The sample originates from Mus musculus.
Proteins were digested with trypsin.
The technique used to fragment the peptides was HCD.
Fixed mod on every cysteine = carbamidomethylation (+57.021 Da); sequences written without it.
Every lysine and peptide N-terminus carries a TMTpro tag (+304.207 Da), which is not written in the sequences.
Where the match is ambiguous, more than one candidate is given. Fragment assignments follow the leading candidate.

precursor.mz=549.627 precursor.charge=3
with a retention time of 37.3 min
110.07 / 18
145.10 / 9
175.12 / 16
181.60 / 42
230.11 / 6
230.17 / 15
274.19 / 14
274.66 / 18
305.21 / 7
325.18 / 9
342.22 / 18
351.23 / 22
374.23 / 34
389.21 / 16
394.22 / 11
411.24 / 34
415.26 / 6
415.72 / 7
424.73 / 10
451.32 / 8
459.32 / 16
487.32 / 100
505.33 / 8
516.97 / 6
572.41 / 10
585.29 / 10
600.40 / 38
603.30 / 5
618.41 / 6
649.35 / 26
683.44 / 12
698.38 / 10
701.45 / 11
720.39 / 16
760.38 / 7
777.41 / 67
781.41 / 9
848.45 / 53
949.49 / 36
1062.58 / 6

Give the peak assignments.
110.07: H immonium, 175.12: y_1, 230.11: TAG internal, 274.19: y_2, 274.66: y_4^2, 305.21: whole tag, 325.18: y_5^2, 389.21: y_7^2, 394.22: y_3-NH3, 411.24: y_3, 415.72: y_8-H2O^2, 424.73: y_8^2, 487.32: b_2-H3PO4, 516.97: precursor-H3PO4^3, 585.29: b_2, 600.40: b_3-H3PO4, 649.35: y_5, 698.38: b_3, 701.45: b_4-H3PO4, 720.39: y_6, 760.38: y_7-NH3, 777.41: y_7, 781.41: b_4-H2O, 848.45: y_8, 949.49: y_9, 1062.58: y_10

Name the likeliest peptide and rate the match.
S[+79.9663]LLTAGATHHVR (99%)

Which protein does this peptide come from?
Desmoglein-2 (Dsg2, O55111), residues 729 to 740 (shared; other genes: 1).